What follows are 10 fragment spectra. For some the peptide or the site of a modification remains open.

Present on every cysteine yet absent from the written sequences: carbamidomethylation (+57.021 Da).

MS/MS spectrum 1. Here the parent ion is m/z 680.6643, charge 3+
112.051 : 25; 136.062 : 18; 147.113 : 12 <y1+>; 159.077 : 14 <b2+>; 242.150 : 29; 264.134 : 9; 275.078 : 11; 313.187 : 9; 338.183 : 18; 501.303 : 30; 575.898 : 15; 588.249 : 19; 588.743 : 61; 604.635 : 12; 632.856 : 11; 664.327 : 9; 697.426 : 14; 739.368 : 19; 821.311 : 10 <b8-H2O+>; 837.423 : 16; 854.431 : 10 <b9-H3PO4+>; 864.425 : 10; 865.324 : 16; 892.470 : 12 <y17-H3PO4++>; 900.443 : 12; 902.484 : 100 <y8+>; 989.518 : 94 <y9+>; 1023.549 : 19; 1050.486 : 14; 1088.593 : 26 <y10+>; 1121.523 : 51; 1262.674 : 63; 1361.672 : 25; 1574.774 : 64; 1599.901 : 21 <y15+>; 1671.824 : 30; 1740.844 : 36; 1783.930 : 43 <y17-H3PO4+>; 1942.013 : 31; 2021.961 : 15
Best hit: GTDS(ph)PTTVIVSPGDHIHVK, more likely than not / GTDSPT(ph)TVIVSPGDHIHVK, less likely
Too few site-determining ions to place the modification firmly.

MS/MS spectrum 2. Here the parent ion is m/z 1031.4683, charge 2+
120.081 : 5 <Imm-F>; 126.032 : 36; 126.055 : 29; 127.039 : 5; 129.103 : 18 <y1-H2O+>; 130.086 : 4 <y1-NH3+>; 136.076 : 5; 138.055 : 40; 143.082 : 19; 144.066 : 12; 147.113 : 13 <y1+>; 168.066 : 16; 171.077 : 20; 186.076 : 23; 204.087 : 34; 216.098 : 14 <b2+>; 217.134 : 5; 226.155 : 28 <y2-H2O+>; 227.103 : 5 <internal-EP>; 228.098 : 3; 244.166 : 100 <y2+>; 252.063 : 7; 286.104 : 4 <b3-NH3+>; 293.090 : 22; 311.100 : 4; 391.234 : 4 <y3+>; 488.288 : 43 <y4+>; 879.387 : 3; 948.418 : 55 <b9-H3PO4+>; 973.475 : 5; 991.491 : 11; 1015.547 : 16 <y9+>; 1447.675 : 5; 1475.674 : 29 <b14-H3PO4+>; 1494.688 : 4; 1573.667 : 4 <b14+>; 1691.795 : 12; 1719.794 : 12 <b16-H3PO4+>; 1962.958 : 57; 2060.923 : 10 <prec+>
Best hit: SQSSGFRES(ph)PSLTEPFPK at M+1, highly likely

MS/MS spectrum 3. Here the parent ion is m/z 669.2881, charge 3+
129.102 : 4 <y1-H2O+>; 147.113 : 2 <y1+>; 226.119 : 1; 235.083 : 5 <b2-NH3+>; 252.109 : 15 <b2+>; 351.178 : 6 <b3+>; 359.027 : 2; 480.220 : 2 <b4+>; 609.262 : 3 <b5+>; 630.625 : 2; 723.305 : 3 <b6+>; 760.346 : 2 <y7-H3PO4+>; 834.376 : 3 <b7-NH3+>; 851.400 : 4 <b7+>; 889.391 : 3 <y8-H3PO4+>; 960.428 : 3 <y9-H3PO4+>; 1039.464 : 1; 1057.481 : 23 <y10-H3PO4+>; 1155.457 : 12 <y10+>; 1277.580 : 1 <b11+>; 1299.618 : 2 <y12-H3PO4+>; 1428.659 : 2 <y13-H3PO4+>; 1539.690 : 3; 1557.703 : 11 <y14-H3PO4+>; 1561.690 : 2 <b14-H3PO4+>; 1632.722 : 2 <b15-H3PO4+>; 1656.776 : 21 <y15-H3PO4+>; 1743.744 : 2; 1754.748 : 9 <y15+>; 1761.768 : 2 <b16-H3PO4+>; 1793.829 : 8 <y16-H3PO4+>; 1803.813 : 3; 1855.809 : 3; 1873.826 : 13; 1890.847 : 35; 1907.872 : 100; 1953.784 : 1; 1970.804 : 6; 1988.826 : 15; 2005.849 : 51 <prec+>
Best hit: NHVEENKPAEESQS(ph)AEK, about even / NHVEENKPAEES(ph)QSAEK, about even
Too few site-determining ions to place the modification firmly.

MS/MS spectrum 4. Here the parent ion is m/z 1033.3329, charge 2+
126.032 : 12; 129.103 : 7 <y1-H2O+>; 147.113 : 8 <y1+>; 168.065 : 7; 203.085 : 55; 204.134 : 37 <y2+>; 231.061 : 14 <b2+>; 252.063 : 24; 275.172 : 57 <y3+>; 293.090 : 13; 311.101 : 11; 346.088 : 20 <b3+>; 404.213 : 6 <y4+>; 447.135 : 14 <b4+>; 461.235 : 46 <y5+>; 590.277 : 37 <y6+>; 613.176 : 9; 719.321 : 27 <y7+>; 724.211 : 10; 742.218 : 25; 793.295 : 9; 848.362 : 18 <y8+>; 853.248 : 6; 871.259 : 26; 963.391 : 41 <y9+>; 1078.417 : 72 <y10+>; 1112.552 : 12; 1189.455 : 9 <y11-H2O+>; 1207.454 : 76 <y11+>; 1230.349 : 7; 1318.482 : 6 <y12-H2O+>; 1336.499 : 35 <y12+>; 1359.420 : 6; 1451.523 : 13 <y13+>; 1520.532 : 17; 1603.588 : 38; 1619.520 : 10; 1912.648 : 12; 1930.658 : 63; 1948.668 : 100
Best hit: DDDTS(ph)DEEDDEEEGEAGK at M+1, highly likely

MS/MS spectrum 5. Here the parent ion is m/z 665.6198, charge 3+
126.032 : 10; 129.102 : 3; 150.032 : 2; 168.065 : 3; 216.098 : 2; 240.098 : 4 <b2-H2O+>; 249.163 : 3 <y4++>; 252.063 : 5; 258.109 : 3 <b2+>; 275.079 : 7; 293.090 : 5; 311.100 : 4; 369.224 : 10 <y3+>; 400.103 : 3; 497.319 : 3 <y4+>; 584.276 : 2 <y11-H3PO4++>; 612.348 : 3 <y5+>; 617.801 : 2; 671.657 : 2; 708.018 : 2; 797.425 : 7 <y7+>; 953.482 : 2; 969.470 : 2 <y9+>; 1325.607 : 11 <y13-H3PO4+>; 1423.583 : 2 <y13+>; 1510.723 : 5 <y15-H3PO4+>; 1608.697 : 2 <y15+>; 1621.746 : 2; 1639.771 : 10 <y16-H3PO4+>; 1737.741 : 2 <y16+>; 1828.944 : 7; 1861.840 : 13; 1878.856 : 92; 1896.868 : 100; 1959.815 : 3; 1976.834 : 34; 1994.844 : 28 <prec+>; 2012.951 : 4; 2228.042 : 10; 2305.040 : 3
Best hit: EQEGKGTES(ph)GDNADKPPR, highly likely / EQEGKGT(ph)ESGDNADKPPR, less likely
Too few site-determining ions to place the modification firmly.

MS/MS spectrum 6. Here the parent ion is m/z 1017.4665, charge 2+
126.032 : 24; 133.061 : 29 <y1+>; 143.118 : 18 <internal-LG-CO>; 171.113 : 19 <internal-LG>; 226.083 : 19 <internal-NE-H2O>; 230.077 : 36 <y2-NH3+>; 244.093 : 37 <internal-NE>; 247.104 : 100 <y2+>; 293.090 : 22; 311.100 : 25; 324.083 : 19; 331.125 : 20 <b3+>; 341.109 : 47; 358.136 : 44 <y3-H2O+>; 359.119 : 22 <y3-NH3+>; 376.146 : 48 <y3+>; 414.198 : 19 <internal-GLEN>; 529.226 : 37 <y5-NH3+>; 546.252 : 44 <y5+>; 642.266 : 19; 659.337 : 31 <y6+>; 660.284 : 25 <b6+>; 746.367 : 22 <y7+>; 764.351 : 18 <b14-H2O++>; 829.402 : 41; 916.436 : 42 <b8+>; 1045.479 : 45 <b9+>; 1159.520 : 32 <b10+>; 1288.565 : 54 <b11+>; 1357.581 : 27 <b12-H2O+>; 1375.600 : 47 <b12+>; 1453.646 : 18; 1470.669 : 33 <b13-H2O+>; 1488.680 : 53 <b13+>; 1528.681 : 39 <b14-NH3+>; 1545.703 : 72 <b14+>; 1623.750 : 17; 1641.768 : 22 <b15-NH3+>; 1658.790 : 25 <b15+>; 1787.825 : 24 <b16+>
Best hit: TDNESLKQENESLGLENN, almost certain

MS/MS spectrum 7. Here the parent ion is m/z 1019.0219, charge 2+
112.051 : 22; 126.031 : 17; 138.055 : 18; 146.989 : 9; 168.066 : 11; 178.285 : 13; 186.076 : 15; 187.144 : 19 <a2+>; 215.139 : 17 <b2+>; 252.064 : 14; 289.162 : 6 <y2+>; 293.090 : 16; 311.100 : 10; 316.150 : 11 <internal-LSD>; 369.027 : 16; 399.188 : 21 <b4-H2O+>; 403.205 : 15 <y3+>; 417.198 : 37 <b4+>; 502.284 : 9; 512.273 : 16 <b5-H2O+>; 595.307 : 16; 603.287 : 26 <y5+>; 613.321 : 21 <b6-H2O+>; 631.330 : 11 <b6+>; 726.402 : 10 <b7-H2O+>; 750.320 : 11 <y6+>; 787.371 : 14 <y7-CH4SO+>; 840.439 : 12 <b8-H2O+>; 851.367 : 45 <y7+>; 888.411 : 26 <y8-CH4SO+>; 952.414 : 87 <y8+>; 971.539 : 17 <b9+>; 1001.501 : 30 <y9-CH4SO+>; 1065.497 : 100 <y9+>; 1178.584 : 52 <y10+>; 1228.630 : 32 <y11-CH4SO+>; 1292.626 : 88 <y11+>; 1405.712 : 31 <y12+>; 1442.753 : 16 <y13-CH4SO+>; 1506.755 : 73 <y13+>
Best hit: TLSDITLNLLTTM(ox)AENNR at M+1, almost certain

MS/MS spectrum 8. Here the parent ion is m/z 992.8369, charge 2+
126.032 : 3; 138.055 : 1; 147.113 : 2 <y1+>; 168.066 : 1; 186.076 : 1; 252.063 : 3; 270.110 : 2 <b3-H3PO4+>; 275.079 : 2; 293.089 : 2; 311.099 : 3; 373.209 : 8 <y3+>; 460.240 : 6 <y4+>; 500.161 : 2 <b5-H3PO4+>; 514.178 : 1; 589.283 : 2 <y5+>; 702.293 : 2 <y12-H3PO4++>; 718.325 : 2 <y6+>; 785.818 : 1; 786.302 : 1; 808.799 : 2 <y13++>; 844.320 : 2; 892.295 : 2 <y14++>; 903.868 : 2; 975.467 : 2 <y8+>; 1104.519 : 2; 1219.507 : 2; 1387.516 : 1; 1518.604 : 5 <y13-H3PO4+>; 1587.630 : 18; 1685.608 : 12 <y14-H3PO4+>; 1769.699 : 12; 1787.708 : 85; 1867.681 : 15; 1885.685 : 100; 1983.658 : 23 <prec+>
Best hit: AES(ph)DDS(ph)DEEKEESPEK at M+1, highly likely

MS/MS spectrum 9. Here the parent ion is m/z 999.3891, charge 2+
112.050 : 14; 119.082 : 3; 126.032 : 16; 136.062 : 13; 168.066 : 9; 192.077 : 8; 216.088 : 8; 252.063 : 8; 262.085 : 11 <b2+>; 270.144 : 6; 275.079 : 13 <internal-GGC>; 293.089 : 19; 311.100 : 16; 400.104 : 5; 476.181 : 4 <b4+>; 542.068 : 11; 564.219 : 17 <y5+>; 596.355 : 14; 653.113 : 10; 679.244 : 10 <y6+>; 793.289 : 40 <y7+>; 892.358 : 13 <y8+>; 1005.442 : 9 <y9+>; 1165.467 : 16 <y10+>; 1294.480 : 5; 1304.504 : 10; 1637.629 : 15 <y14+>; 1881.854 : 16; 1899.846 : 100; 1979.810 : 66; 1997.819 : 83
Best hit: TCVDNNECLVNN(deam)GGCDR, almost certain

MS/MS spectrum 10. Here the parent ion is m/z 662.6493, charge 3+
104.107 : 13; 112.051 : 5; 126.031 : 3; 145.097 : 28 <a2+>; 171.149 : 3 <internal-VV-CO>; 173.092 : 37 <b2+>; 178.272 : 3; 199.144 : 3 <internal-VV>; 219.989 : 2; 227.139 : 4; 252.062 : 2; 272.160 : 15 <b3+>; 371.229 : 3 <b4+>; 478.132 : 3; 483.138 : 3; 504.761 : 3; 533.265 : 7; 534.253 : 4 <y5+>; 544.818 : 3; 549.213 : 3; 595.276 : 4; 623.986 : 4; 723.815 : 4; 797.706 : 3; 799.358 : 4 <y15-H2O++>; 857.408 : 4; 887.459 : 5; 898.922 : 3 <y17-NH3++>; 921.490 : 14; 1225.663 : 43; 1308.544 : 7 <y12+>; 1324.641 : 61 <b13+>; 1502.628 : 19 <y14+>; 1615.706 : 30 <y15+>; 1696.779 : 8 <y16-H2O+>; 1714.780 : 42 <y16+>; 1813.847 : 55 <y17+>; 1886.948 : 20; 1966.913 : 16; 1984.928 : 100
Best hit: TAVVIGHTAEGCQQGNTN(deam)K, less likely / TAVVIGHTAEGCQQ(deam)GNTNK, less likely / TAVVIGHTAEGCQQGN(deam)TNK, less likely / TAVVIGHTAEGCQ(deam)QGNTNK, less likely
Too few site-determining ions to place the modification firmly.

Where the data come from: Source species: Exaiptasia diaphana. The protease here was trypsin. Peaks come from MaxQuant's processed lists, in which most multiply charged fragments are given as 1+.